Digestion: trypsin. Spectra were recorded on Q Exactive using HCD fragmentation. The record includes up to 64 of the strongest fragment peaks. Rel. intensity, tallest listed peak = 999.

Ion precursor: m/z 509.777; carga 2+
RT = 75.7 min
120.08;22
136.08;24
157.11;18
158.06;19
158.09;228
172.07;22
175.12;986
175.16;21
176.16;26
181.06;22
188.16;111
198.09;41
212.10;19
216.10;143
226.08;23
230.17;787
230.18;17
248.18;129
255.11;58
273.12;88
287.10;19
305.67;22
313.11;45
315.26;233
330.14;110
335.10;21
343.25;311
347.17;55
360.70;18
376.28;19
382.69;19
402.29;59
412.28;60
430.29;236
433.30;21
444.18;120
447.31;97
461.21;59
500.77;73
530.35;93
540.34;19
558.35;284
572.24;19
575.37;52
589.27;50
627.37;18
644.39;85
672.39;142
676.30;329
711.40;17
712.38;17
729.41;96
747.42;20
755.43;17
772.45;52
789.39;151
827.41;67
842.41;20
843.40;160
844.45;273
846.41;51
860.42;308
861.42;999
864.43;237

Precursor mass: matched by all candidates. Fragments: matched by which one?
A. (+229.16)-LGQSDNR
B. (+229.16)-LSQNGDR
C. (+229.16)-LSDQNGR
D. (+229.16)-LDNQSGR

B = (+229.16)-LSQNGDR.

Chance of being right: 99%
Annotated peaks: 157.11 (y1-H2O), 158.09 (y1-NH3), 172.07 (internal NG), 175.12 (y1), 198.09 (internal SQ-H2O), 216.10 (internal SQ), 230.17 (whole tag), 273.12 (y2-NH3), 287.10 (internal NGD), 315.26 (a1), 330.14 (y3-NH3), 343.25 (b1), 347.17 (y3), 402.29 (a2), 412.28 (b2-H2O), 430.29 (b2), 444.18 (y4-NH3), 461.21 (y4), 500.77 (prec-H2O²⁺), 530.35 (a3), 540.34 (b3-H2O), 558.35 (b3), 572.24 (y5-NH3), 589.27 (y5), 644.39 (a4), 672.39 (b4), 676.30 (y6), 711.40 (b5-H2O), 712.38 (b5-NH3), 729.41 (b5), 827.41 (b6-NH3)